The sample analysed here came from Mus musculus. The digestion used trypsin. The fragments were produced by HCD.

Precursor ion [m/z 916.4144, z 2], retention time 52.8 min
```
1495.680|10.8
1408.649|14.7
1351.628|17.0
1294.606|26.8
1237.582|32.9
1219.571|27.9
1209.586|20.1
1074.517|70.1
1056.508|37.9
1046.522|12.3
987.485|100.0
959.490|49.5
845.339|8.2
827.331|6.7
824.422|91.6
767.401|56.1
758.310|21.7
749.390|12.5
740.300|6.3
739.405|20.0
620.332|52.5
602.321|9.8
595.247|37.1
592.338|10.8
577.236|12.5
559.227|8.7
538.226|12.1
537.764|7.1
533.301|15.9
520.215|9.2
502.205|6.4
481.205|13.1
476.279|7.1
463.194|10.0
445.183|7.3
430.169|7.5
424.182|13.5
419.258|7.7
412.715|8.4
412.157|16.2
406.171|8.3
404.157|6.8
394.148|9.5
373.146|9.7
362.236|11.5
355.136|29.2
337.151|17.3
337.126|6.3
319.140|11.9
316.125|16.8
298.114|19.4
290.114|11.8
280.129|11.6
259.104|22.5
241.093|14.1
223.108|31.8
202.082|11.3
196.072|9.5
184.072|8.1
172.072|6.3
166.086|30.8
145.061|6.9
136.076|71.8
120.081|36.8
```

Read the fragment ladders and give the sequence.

The 2+ precursor at m/z 916.4144 corresponds to a neutral mass of 1830.814 Da.

y ions, from the C-terminus, starting at water plus a proton (19.018):
y1 166.086: +147.068 = F
y2 223.108: +57.022 = G
y3 280.129: +57.021 = G
y4 337.151: +57.022 = G
y5 424.182: +87.031 = S
y6 481.205: +57.023 = G
y7 538.226: +57.021 = G
y8 595.247: +57.021 = G
y9 758.310: +163.063 = Y
y10 845.339: +87.029 = S
From: last y ion; to: whole peptide (MH+); difference: 986.48 = a gap that this step does not resolve

For the b series, read from the N-terminus and start from a proton (1.007):
b1 362.236: +361.229 = G with the terminal +304.21
b2 419.258: +57.022 = G
b3 476.279: +57.021 = G
b4 533.301: +57.022 = G
b5 620.332: +87.031 = S
b6 767.401: +147.069 = F
b7 824.422: +57.021 = G
b8 987.485: +163.063 = Y
b9 1074.517: +87.032 = S
b10 1237.582: +163.065 = Y
b11 1294.606: +57.024 = G
b12 1351.628: +57.022 = G
b13 1408.649: +57.021 = G
b14 1495.680: +87.031 = S

For the matched peptide, (+304.21)-GGGGSFGYSYGGGSGGGF, the calculated mass is 1830.813 Da.

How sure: confident
Fragment ions: Imm-F 120.081, Imm-Y 136.076, internal GS 145.061, y1 166.086, internal GGG 172.072, internal GGS-H2O 184.072, internal GGS 202.082, y2 223.108, internal GGGS 259.104, y3 280.129, y4-H2O 319.140, y4 337.151, b1 362.236, y5-H2O 406.171, b2 419.258, y5 424.182, y6-H2O 463.194, b3 476.279, y6 481.205, y7-H2O 520.215, b4 533.301, y7 538.226, y8-H2O 577.236, a5 592.338, y8 595.247, b5-H2O 602.321, b5 620.332, a6 739.405, y9-H2O 740.300, b6-H2O 749.390, y9 758.310, b6 767.401, b7 824.422, y10-H2O 827.331, y10 845.339, a8 959.490, b8 987.485, a9 1046.522, b9-H2O 1056.508, b9 1074.517, a10 1209.586, b10-H2O 1219.571, b10 1237.582, b11 1294.606, b12 1351.628, b13 1408.649, b14 1495.680